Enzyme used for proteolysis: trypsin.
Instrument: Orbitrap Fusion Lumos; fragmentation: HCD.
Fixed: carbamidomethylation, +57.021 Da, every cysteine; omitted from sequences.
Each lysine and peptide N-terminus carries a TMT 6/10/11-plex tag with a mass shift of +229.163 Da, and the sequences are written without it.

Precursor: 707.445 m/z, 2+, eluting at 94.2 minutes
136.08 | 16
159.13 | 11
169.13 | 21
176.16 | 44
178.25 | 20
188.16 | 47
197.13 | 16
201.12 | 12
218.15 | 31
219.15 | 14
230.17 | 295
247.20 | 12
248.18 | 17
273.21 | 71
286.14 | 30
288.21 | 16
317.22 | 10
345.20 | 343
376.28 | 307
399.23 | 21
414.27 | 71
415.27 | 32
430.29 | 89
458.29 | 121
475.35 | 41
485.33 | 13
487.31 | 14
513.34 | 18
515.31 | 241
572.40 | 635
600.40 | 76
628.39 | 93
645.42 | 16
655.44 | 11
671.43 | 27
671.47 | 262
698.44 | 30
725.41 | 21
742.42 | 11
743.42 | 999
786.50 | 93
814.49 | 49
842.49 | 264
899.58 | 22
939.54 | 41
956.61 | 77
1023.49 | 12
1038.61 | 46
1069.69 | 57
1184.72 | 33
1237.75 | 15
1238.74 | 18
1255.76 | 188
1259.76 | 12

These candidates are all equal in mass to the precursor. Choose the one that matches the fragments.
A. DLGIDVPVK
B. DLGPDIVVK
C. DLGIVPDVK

Final answer: A, DLGIDVPVK. The b and y ions that match come to 16 for A, 10 for B and 12 for C.

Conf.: 0.99
Annotation: {"376.28": "y1+", "475.35": "y2+", "572.40": "y3+", "671.47": "y4+", "786.50": "y5+", "899.58": "y6+", "956.61": "y7+", "1069.69": "y8+", "345.20": "b1+", "458.29": "b2+", "515.31": "b3+", "628.39": "b4+", "743.42": "b5+", "842.49": "b6+", "939.54": "b7+", "1038.61": "b8+", "725.41": "b5-H2O+", "430.29": "a2+", "487.31": "a3+", "600.40": "a4+", "814.49": "a6+", "698.44": "precursor-H2O++", "169.13": "int(VP-CO)", "197.13": "int(VP)", "286.14": "int(GID)", "399.23": "int(LGID)", "230.17": "tag ion"}